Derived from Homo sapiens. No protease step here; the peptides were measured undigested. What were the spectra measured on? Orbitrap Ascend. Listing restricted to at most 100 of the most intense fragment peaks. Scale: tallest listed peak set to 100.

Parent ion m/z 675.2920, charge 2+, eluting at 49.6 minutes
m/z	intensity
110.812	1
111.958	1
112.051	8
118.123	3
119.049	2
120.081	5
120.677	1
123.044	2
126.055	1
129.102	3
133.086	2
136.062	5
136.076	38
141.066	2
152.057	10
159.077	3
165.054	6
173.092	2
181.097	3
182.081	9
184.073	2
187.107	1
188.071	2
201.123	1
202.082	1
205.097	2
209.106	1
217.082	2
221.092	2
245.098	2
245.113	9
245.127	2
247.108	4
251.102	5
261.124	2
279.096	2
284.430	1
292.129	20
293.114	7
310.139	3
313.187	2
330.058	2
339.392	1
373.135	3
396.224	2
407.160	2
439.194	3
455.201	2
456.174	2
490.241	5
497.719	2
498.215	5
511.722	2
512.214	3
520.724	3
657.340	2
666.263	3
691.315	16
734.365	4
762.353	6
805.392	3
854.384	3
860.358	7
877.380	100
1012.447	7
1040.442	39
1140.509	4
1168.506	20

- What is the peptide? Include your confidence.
  1. GEFRSNADYQY	0.99

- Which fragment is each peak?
  182.081: y1
310.139: y2
490.241: b4
691.315: b6
762.353: b7
877.380: b8
439.194: b8(2+)
1040.442: b9
520.724: b9(2+)
1168.506: b10
292.129: y2-18
293.114: y2-17
456.174: y3-17
511.722: b9-18(2+)
512.214: b9-17(2+)
159.077: a2
1012.447: a9
1140.509: a10
184.073: internal-SN-18
202.082: internal-SN
251.102: internal-DY-28
279.096: internal-DY
120.081: F immonium
136.076: Y immonium